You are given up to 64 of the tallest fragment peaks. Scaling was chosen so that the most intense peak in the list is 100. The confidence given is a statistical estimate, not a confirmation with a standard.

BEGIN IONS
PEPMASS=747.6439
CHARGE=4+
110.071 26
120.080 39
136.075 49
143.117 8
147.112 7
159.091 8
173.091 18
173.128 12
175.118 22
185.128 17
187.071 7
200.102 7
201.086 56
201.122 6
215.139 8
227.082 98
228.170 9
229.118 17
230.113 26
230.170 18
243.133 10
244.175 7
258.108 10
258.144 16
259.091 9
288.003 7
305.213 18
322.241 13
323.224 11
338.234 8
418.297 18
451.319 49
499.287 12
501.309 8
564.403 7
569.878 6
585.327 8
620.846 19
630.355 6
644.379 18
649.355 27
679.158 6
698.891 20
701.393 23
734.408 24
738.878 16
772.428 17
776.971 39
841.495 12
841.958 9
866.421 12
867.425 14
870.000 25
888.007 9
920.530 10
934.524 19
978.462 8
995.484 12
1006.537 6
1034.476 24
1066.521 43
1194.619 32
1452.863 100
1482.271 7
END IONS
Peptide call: (+304.21)-VADLHSLEAGVAVDYEEIAAEALAAR
Reliability: 0.90
Chemical formula: C125[13C]7H212N32[15N]2O44
Mass error: -3.6 ppm
Share of listed intensity explained: 22%
Bonds covered: 10 of 25
Measured neutral mass: 2986.546 Da
Stretches of unproven order: V1-E8, V13-I18, A22-A25
Annotation: imm(H) at 110.071, imm(Y) at 136.075, y1 at 175.118, internal-EAG at 258.108, intact tag at 305.213, y5 at 501.309, b8^2 at 585.327, b9^2 at 620.846, y6 at 630.355, b10^2 at 649.355, b11^2 at 698.891, y7 at 701.393, b12^2 at 734.408, y8 at 772.428

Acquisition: Proteins were cut into peptides with trypsin. The measurements were made on Orbitrap Exploris 480. Fragment peaks have been charge-reduced to 1+ wherever their charge could be determined.